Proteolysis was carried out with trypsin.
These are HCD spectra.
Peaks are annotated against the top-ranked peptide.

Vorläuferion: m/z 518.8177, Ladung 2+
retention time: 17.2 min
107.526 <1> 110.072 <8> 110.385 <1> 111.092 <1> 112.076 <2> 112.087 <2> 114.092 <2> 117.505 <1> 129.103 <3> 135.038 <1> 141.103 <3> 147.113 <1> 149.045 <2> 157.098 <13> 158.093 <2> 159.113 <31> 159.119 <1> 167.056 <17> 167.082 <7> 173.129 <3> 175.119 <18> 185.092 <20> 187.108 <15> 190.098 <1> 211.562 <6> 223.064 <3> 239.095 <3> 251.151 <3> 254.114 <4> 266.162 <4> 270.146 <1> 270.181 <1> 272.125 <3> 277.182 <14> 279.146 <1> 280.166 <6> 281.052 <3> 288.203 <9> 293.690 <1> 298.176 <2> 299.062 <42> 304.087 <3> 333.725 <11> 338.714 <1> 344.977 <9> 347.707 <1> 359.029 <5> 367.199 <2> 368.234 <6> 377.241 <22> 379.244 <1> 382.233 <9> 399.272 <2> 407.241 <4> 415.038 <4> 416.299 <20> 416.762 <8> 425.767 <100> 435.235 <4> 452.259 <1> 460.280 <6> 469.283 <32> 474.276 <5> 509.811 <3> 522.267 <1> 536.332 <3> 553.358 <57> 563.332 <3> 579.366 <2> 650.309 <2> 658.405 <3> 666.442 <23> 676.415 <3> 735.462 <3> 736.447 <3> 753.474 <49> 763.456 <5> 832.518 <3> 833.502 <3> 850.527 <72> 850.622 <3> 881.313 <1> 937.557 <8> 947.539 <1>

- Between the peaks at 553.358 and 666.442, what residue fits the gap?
  The observed gap, 113.084, agrees with the residue mass of leucine or isoleucine (L/I), 113.084.

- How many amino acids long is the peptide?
  A total of 9 residues.

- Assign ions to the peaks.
  175.12 is y1, 288.20 is y2, 416.30 is y3, 553.36 is y4, 277.18 is y4++, 666.44 is y5, 333.73 is y5++, 753.47 is y6, 377.24 is y6++, 850.53 is y7, 425.77 is y7++, 937.56 is y8, 469.28 is y8++, 187.11 is b2, 158.09 is y1-NH3, 399.27 is y3-NH3, 536.33 is y4-NH3, 735.46 is y6-H2O, 736.45 is y6-NH3, 368.23 is y6-H2O++, 832.52 is y7-H2O, 833.50 is y7-NH3, 416.76 is y7-H2O++, 460.28 is y8-H2O++, 159.11 is a2, 509.81 is precursor-H2O++, 157.10 is int(SP-CO), 167.08 is int(SP-H2O), 185.09 is int(SP), 251.15 is int(IH), 254.11 is int(SPS-H2O), 266.16 is int(HK), 272.13 is int(SPS), 280.17 is int(PSI-H2O), 298.18 is int(PSI), 379.24 is int(IHK), 435.24 is int(PSIH), 563.33 is int(PSIHK), 676.42 is int(PSIHKL), 110.07 is imm H, 112.09 is imm R-NH3

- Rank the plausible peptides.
  VSPSIHKLR [confident]

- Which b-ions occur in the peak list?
  b2.

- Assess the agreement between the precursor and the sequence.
  Calc. m/z 518.8167, error +1.9 ppm.

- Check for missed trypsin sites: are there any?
  Number missed: 1, directly after K7.